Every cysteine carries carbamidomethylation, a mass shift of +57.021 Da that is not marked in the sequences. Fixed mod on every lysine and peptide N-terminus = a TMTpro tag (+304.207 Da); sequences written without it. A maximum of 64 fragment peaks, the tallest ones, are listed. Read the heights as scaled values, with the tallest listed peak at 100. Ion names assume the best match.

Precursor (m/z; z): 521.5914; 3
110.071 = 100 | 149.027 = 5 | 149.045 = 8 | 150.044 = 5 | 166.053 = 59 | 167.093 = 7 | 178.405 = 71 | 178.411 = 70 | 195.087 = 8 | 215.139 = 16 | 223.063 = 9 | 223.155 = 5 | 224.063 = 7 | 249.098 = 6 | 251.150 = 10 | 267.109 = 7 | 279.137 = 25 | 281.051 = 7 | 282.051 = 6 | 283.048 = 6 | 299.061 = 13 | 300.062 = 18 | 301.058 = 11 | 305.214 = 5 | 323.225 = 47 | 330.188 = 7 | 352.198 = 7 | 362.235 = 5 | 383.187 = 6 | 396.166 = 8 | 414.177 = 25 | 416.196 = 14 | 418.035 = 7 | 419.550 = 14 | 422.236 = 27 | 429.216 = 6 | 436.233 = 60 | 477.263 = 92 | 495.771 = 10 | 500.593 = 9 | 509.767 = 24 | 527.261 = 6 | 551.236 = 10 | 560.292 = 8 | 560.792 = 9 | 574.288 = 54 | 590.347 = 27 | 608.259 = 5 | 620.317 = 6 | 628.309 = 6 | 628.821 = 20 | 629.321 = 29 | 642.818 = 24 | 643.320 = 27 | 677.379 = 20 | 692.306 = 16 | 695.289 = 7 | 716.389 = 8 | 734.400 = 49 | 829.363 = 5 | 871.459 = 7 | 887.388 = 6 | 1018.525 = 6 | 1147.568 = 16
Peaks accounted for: {"110.071": "imm(H)", "166.053": "y1", "167.093": "int. GH-CO", "195.087": "int. GH", "215.139": "y2-CH4SO", "223.155": "int. HL-CO", "249.098": "int. EH-H2O", "251.150": "int. HL", "267.109": "int. EH", "279.137": "y2", "305.214": "whole tag", "352.198": "y3-CH4SO", "362.235": "b1", "396.166": "int. HFE-H2O", "414.177": "int. HFE", "416.196": "y3", "436.233": "b6 2+", "477.263": "b2", "509.767": "b7 2+", "527.261": "int. FEHL", "551.236": "int. HFEH", "574.288": "b8 2+", "590.347": "b3", "628.309": "y5-CH4SO", "642.818": "b9 2+", "643.320": "b9 2+ isotope", "677.379": "b4", "692.306": "y5", "716.389": "b5-H2O", "734.400": "b5", "829.363": "y6", "871.459": "b6", "1018.525": "b7", "1147.568": "b8"}
Putative peptide: GDLSGHFEHLM(ox)
Confidence: 99%
Chemical formula: C62[13C]7H104N16[15N]2O21S
Calculated mass: 1561.7520 Da
Error: +0.3 ppm
Bond coverage: 10 of 10
Protein match: Annexin A3 (ANXA3, P12429)
Position in protein: 74-84
Taxon: Homo sapiens
Termini: one end was not made by the enzyme
Residues the ladder does not order: none

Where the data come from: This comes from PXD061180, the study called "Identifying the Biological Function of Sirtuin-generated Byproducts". Taxon: Homo sapiens. Enzyme used for proteolysis: trypsin. Acquired on Orbitrap Fusion Lumos with HCD.